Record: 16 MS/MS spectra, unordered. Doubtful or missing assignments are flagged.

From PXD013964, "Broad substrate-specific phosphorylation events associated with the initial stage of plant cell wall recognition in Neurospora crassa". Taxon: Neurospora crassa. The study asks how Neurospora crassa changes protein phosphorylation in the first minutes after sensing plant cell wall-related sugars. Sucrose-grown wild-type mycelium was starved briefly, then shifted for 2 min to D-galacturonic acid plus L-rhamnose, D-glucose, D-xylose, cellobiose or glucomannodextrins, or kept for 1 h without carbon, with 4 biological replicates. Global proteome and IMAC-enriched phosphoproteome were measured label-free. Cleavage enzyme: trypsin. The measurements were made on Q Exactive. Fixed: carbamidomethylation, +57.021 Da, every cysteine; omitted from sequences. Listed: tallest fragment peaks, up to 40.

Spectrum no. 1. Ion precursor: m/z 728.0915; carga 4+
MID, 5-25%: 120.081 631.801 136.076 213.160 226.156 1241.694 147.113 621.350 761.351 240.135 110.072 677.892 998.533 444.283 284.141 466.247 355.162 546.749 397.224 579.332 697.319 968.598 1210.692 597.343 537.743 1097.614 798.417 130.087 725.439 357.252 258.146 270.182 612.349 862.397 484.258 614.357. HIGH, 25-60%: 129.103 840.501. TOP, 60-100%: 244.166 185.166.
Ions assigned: 147.113 y1 +K | 761.351 y6 | 862.397 y7 +T | 546.749 b9^2 | 631.801 b11^2 +IG | 697.319 b12^2 +M | 129.103 y1-H2O | 130.087 y1-NH3 | 258.146 y2-H2O | 537.743 b9-H2O^2 | 355.162 internal PEQ | 110.072 imm H | 120.081 imm F | 136.076 imm Y
Best hit: HDWSHITSQIGMFAYTGLTPEQMEK picked at isotope +2, probability 90%

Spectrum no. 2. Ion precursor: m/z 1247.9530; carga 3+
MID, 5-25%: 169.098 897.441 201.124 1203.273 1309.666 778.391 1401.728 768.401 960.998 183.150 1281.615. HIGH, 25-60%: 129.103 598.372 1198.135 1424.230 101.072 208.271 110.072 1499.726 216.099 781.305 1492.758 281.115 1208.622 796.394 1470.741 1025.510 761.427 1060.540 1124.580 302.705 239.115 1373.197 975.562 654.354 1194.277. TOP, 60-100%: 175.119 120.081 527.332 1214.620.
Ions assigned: 175.119 y1 +R | 527.332 y5 | 598.372 y6 +A | 761.427 y7 +Y | 975.562 y9 +TL | 201.124 b2 +LS | 796.394 b7 | 897.441 b8 +T | 1025.510 b9 +Q | 1281.615 b11 +QQ | 960.998 y18-H3PO4^2 | 1060.540 y20-H3PO4^2 | 1124.580 y21-H3PO4^2 | 1373.197 y25-H3PO4^2 | 778.391 b7-H2O | 768.401 a7 | 1214.620 prec-H3PO4^3 | 169.098 internal AP | 216.099 internal SQ | 239.115 internal TH | 101.072 imm Q | 110.072 imm H
Best hit: LSQQTTHTQQQIQAQGQSYSRPTS[+79.9663]TLYAPIAAR picked at isotope +2, probability 35%; alternatively LSQQTTHTQQQIQAQGQSYS[+79.9663]RPTSTLYAPIAAR picked at isotope +2, probability 15%; alternatively LSQQTTHTQQQIQAQGQS[+79.9663]YSRPTSTLYAPIAAR picked at isotope +2, probability 15%; alternatively LSQQTTHTQQQIQAQGQSYSRPT[+79.9663]STLYAPIAAR picked at isotope +2, probability 5%

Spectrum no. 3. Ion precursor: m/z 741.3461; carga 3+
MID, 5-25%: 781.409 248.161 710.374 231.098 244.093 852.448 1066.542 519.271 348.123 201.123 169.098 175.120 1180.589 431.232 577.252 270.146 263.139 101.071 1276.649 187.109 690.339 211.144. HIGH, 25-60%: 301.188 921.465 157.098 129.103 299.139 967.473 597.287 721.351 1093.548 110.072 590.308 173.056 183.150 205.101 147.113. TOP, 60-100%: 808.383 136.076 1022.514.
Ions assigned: no ion series assigned
Best hit: none found

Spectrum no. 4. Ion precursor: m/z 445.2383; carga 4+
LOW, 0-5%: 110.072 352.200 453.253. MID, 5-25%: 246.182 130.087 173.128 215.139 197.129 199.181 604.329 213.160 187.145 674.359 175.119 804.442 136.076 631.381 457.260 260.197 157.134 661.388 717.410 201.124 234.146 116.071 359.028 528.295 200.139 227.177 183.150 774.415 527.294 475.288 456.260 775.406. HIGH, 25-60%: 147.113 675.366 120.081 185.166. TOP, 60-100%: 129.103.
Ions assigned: 147.113 y1 +K | 475.288 y4 +EAK | 604.329 y5 +E | 717.410 y6 +L | 804.442 y7 +S | 453.253 y8^2 +T | 129.103 y1-H2O | 130.087 y1-NH3
Best hit: IKDEDSALTSLEEAKK picked at isotope +1, probability 90%

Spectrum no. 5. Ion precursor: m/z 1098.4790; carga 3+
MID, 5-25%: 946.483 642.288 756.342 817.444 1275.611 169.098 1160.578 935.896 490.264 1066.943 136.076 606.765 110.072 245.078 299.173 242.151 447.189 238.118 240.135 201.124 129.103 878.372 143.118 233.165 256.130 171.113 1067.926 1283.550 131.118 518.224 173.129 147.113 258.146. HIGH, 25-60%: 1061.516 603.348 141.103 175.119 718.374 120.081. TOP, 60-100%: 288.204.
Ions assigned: 175.119 y1 +R | 288.204 y2 +I | 490.264 y4 +SD | 603.348 y5 +I | 718.374 y6 +D | 817.444 y7 +V | 946.483 y8 +E | 1061.516 y9 +D | 1160.578 y10 +V | 1275.611 y11 +D | 169.098 b2 +AP | 256.130 b3 +S | 518.224 b5 +FD | 642.288 b11^2 | 756.342 b13^2 +LD | 878.372 b15^2 +ED | 935.896 b16^2 +D | 1066.943 b18^2 +FD | 238.118 b3-H2O | 141.103 a2 | 173.129 internal IS-CO | 201.124 internal IS | 245.078 internal DE | 447.189 internal PSFD | 110.072 imm H | 120.081 imm F
Best hit: APSFDHLRDEDLDEDDFDVDEVDISDIR picked at isotope +1, probability 99%

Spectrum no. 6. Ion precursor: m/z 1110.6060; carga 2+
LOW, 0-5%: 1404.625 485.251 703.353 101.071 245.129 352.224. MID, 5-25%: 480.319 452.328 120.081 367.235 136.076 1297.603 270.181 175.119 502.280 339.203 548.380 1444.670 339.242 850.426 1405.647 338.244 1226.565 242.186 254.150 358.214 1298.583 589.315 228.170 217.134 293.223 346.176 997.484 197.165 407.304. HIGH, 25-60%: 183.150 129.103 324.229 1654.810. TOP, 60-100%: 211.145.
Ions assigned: 175.119 y1 +R | 502.280 y4 +PVM | 589.315 y5 +S | 703.353 y6 +N | 850.426 y7 +F | 997.484 y8 +F | 1226.565 y10 +DN | 1297.603 y11 +A | 1444.670 y12 +F | 1654.810 y14 +PL | 242.186 b2 +LK | 339.242 b3 +P | 452.328 b4 +L | 485.251 y4-NH3 | 548.380 b5-NH3 | 324.229 internal PLL | 358.214 internal PLF | 120.081 imm F
Best hit: LKPLLPLFADNFFNSPVMR picked at isotope +1, probability 99%

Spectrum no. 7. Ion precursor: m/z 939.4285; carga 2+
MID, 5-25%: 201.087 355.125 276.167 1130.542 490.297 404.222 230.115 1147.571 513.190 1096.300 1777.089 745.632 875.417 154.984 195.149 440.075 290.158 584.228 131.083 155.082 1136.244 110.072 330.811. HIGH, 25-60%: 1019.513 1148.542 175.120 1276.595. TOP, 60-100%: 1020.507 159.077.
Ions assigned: 175.120 y1 +R | 276.167 y2 +T | 490.297 y4 +TL | 1019.513 y9 | 1147.571 y10 +Q | 1276.595 y11 +Q[+0.9840] | 159.077 b2 +SA | 230.115 b3 +A | 1130.542 y10-NH3 | 513.190 b6-H2O | 584.228 b7-H2O | 131.083 a2 | 201.087 internal AE
Best hit: SAAEDGAQ[+0.9840]QGTQNETLTR, probability 65%; alternatively SAAEDGAQQGTQNETLTR picked at isotope +1, probability 15%; alternatively SAAEDGAQQ[+0.9840]GTQNETLTR, probability 5%

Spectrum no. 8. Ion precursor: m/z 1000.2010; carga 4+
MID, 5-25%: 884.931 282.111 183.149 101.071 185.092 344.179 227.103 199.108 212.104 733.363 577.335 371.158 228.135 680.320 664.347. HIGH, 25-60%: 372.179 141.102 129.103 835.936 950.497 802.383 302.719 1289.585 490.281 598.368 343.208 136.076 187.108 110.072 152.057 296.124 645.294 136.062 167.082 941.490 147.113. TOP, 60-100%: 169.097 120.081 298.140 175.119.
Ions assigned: 175.119 y1 +R | 343.208 y3 +PA | 490.281 y4 +F | 733.363 y6 +QD | 1289.585 y11 | 645.294 y11^2 | 167.082 b2-H3PO4 | 296.124 b3-H3PO4 | 101.071 imm Q | 110.072 imm H | 120.081 imm F
Best hit: S[+79.9663]PEFSTNGTDQAEQEVHLGSSALLEPDDTQQDFPAR picked at isotope +1, probability 25%; alternatively SPEFS[+79.9663]TNGTDQAEQEVHLGSSALLEPDDTQQDFPAR picked at isotope +1, probability 10%; alternatively SPEFST[+79.9663]NGTDQAEQEVHLGSSALLEPDDTQQDFPAR picked at isotope +1, probability 5%; alternatively SPEFSTNGTDQAEQEVHLGSS[+79.9663]ALLEPDDTQQDFPAR picked at isotope +1, probability 5%

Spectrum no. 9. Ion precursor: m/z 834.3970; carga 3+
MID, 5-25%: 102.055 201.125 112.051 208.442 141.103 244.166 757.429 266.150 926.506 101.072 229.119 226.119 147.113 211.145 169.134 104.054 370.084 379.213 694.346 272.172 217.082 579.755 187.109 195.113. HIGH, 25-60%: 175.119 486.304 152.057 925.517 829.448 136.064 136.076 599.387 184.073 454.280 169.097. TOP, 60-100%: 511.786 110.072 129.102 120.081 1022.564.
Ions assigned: 175.119 y1 +R | 757.429 y7 | 379.213 y7^2 | 925.517 y9 +PA | 1022.564 y10 +P | 511.786 y10^2 | 266.150 internal PPA | 104.054 imm M | 110.072 imm H | 120.081 imm F
Best hit: GSPPSSVS[+79.9663]PVSMHFPPAPTTPVSR picked at isotope +2, probability 25%; alternatively GS[+79.9663]PPSSVSPVSMHFPPAPTTPVSR picked at isotope +2, probability 10%; alternatively GSPPSSVSPVS[+79.9663]MHFPPAPTTPVSR picked at isotope +2, probability 5%; alternatively GSPPS[+79.9663]SVSPVSMHFPPAPTTPVSR picked at isotope +2, probability 5%

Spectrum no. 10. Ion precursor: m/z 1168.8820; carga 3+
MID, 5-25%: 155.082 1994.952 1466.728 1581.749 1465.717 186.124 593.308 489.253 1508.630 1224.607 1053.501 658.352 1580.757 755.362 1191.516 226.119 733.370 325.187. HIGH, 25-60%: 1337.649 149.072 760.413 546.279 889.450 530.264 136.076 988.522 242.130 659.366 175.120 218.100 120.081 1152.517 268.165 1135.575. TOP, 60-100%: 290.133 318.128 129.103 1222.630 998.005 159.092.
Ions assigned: 175.120 y1 +R | 489.253 y4 +GWA | 546.279 y5 +G | 659.366 y6 +L | 760.413 y7 +T | 889.450 y8 +E | 988.522 y9 +V | 1135.575 y10 +F | 1222.630 y11 +S | 1337.649 y12 +D | 1465.717 y13 +K | 733.370 y13^2 | 1580.757 y14 +D | 998.005 y18^2 | 318.128 b2 +WM | 1508.630 b13 | 1053.501 y19-NH3^2 | 290.133 a2 | 155.082 internal PG | 186.124 internal GK | 226.119 internal QP | 268.165 internal PGL | 530.264 internal PGLFD | 658.352 internal PGLFDK | 120.081 imm F | 136.076 imm Y | 159.092 imm W | 1466.728 y13 13C | 1581.749 y14 13C
Best hit: WMIGGKEDENGYQPGLFDKDSFVETLGGWAR picked at isotope +2, probability 50%; alternatively WMIGGKEDEN[+0.9840]GYQPGLFDKDSFVETLGGWAR picked at isotope +1, probability 35%

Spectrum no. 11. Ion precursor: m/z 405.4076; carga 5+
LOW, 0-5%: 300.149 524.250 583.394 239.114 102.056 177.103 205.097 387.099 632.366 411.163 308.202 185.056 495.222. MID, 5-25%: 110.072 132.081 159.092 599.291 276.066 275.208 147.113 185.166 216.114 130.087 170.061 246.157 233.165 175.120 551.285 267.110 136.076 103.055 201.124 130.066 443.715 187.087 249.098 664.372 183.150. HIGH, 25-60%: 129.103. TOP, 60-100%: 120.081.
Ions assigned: 147.113 y1 +K | 275.208 y2 +K | 632.366 y5 +EID | 205.097 b2 +FG | 129.103 y1-H2O | 130.087 y1-NH3 | 187.087 b2-H2O | 177.103 a2 | 239.114 internal TH | 249.098 internal EH-H2O | 267.110 internal EH | 411.163 internal DTHG | 495.222 internal HEID | 102.056 imm E | 110.072 imm H | 120.081 imm F | 159.092 imm W
Best hit: FGWDTHGLPIEHEIDKK picked at isotope +1, probability 75%

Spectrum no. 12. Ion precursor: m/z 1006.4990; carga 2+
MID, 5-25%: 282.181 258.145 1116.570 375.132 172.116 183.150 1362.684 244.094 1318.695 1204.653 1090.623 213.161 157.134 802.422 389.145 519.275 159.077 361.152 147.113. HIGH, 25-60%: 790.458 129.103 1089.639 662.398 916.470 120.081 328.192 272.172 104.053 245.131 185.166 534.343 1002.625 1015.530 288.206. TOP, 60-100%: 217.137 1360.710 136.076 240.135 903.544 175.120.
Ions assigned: 175.120 y1 +R | 272.172 y2 +P | 802.422 y8 | 916.470 y9 +N | 1015.530 y10 +V | 1116.570 y11 +T | 1360.710 y13 +PF | 245.131 b2 +MI | 217.137 a2 | 159.077 internal GT | 244.094 internal EGG | 361.152 internal GTAM | 104.053 imm M | 120.081 imm F | 136.076 imm Y
Best hit: MIEGGYPFTVNGTAMAVPR picked at isotope +1, probability 90%

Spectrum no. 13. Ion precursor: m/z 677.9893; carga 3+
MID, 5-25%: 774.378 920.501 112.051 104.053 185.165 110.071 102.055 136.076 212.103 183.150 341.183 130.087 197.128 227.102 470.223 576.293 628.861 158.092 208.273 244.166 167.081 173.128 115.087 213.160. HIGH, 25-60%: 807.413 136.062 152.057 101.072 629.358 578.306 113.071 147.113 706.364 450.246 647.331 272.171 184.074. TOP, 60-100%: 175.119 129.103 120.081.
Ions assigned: 175.119 y1 +R | 450.246 y3 +FQ | 578.306 y4 +Q | 706.364 y5 +Q | 807.413 y6 +T | 920.501 y7 +L | 470.223 b5-NH3 | 101.072 a1 | 158.092 a2 | 102.055 imm E | 120.081 imm F
Best hit: QGSLTGESLS[+79.9663]ALTQQFQR picked at isotope +1, probability 40%; alternatively QGSLTGES[+79.9663]LSALTQQFQR picked at isotope +1, probability 35%; alternatively QGS[+79.9663]LTGESLSALTQQFQR picked at isotope +1, probability 10%; alternatively QGSLT[+79.9663]GESLSALTQQFQR picked at isotope +1, probability 5%

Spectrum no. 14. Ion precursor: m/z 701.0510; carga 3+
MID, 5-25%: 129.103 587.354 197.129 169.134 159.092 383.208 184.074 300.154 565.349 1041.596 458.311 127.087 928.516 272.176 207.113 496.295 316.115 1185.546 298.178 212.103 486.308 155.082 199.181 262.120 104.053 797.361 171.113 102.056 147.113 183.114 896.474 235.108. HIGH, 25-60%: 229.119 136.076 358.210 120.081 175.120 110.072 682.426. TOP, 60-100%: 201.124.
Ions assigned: 147.113 y1 +K | 358.210 y4 +PGG | 486.308 y5 +K | 928.516 y9 | 1041.596 y10 +L | 229.119 b2 +DL | 300.154 b3 +A | 129.103 y1-H2O | 201.124 a2 | 127.087 internal PG-CO | 155.082 internal PG | 169.134 internal PV-CO | 197.129 internal PV | 207.113 internal AY-CO | 212.103 internal PGG | 235.108 internal AY | 298.178 internal TPV | 383.208 internal PVW | 496.295 internal PVWI | 102.056 imm E | 136.076 imm Y | 159.092 imm W
Best hit: DLAYTPVWILDVEVKPGGK picked at isotope +1, probability 90%

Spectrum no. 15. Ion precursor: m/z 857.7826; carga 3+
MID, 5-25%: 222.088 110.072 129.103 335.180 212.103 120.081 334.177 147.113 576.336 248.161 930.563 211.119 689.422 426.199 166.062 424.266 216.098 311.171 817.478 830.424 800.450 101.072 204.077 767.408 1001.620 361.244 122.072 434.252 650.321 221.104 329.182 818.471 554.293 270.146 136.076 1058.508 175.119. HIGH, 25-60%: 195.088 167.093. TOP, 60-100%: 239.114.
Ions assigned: 147.113 y1 +K | 248.161 y2 +T | 361.244 y3 +I | 576.336 y5 +SQ | 689.422 y6 +L | 817.478 y7 +Q | 930.563 y8 +I | 239.114 b2 +TH | 129.103 y1-H2O | 800.450 y7-NH3 | 221.104 b2-H2O | 211.119 a2 | 212.103 internal PN | 216.098 internal SQ | 311.171 internal PNV | 329.182 internal QLS | 426.199 internal PNVD | 554.293 internal PNVDK | 101.072 imm Q | 110.072 imm H | 120.081 imm F
Best hit: THPNVDKNVFNSSQAIQLSQITK picked at isotope +2, probability 40%; alternatively THPNVDKN[+0.9840]VFNSSQAIQLSQITK picked at isotope +1, probability 15%; alternatively THPNVDKNVFN[+0.9840]SSQAIQLSQITK picked at isotope +1, probability 15%; alternatively THPN[+0.9840]VDKNVFNSSQAIQLSQITK picked at isotope +1, probability 10%

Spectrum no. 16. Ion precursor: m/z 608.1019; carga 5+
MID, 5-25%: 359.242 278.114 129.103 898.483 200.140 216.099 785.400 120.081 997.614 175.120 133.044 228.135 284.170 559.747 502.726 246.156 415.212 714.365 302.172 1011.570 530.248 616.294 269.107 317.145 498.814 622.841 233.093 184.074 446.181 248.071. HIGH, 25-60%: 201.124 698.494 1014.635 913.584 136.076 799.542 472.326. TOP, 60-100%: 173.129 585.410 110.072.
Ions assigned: 284.170 y2 +HK | 415.212 y3 +M | 530.248 y4 +D | 714.365 y6 +AL | 785.400 y7 +A | 898.483 y8 +L | 1011.570 y9 +L | 278.114 b2 +YN | 129.103 y1-H2O | 110.072 imm H | 133.044 imm C(cam) | 136.076 imm Y
Best hit: YNLGVSCINIGCHAEAAGHLLAALDMHK picked at isotope +1, probability 85%